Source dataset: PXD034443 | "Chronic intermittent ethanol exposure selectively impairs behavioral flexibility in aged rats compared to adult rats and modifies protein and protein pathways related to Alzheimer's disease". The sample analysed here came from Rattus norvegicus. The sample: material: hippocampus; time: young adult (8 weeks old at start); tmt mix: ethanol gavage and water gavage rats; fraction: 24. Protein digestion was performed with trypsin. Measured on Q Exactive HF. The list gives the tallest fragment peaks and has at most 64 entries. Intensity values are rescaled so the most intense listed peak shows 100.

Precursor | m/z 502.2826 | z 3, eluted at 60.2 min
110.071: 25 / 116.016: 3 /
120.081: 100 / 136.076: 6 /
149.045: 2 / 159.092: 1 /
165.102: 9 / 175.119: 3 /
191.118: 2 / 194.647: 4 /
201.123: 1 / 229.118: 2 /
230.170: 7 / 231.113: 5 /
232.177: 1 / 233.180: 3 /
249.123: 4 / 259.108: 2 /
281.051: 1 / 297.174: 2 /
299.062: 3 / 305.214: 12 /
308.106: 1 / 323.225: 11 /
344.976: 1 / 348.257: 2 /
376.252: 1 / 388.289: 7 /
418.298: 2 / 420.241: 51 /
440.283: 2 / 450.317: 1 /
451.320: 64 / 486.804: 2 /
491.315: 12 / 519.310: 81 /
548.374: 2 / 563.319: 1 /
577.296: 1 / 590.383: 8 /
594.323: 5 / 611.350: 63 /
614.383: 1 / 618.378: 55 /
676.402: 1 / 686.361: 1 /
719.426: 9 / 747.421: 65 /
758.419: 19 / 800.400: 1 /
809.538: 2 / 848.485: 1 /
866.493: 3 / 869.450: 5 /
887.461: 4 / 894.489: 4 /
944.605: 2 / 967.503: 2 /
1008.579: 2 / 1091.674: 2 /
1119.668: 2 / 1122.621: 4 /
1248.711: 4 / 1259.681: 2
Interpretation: [TMTpro]-DVVEFC[Carbamidomethyl]K[TMTpro]
Confidence: 0.99
Modifications: a TMTpro tag on the N-terminus, carbamidomethylation on C6 and a TMTpro tag on K7; Chemical formula: C55[13C]14H111N11[15N]4O19S; Mass error: +0.5 ppm; From protein: Protein phosphatase 1, regulatory subunit 13B (Ppp1r13b, A0ABK0LM46); Neutral mass: 1503.826 Da; Order not shown by the fragments: none
Ions assigned:
m/z 120.081: immonium F
m/z 519.310: b2
m/z 747.421: b4
m/z 451.320: y1
m/z 611.350: y2
m/z 618.378: b3
m/z 420.241: b1
m/z 758.419: y3
m/z 305.214: whole tag
m/z 491.315: a2
m/z 719.426: a4
m/z 590.383: a3
m/z 594.323: y2-NH3
m/z 869.450: y4-H2O
m/z 894.489: b5
m/z 887.461: y4
m/z 866.493: a5
m/z 229.118: internal VE
m/z 308.106: internal FC[Carbamidomethyl]
m/z 201.123: internal VE-CO